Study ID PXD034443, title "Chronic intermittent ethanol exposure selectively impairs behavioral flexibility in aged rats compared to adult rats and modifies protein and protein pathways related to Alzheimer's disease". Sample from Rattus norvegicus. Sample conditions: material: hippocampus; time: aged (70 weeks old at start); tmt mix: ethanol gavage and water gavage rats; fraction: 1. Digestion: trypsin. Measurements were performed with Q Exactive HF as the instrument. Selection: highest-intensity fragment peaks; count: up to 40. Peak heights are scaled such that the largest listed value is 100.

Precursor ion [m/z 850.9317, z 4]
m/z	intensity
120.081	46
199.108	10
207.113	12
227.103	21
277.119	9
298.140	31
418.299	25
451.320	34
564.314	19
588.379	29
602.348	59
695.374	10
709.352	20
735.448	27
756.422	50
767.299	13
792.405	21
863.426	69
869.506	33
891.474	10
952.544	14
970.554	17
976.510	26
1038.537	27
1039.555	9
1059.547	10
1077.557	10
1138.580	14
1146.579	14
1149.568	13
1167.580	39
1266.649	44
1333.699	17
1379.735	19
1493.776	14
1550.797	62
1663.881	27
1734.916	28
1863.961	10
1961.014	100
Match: unknown